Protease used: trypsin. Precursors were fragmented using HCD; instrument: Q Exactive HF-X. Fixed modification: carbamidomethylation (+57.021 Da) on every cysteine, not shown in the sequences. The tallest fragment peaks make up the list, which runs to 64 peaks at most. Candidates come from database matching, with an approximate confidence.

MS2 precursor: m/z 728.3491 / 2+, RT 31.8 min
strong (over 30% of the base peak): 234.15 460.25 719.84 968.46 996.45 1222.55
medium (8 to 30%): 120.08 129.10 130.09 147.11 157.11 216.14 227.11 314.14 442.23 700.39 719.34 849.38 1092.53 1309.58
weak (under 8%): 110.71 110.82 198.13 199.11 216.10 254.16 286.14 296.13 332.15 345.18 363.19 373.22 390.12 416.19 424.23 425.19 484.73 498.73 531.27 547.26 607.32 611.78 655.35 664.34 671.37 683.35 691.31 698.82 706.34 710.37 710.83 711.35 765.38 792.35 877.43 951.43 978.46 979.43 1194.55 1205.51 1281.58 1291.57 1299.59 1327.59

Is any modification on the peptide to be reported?
No modifications to list.

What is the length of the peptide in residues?
The peptide has 13 residues.

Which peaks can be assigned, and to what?
y1 = 147.11, y2 = 234.15, y3 = 363.19, y4 = 460.25, y5 = 607.32, y6 = 664.34, y7 = 765.38, y12 = 1299.59, b2 = 254.16, b5 = 531.27, b6 = 691.31, b7 = 792.35, b8 = 849.38, b8++ = 425.19, b9 = 996.45, b9++ = 498.73, b10++ = 547.26, b11 = 1222.55, b11++ = 611.78, b12 = 1309.58, y1-H2O = 129.10, y1-NH3 = 130.09, y2-H2O = 216.14, y3-H2O = 345.18, y4-H2O = 442.23, y12-H2O = 1281.58, b8-H2O++ = 416.19, b9-NH3 = 979.43, b11-NH3 = 1205.51, b12-H2O = 1291.57, a9 = 968.46, a11 = 1194.55, p-H2O++ = 719.34, p-NH3++ = 719.84, internal-PE-CO = 199.11, internal-PE = 227.11, internal-PES-H2O = 296.13, internal-PES = 314.14, imm(F) = 120.08

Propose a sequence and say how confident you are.
RPGGYCTGFPESK
P(correct): 0.99

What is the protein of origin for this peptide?
M3 family oligoendopeptidase (MX635_13160, A0AAW8RC27, Carnobacterium divergens), residues 358 to 370 (shared; other genes: 1).

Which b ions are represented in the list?
b2, b5, b6, b7, b8, b9, b10, b11 and b12.

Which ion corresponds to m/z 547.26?
The peak at m/z 547.26 is the ion b10++, which here means the first 10 residues (RPGGYCTGFP), charge 2+.

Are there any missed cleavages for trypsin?
Missed sites: 0.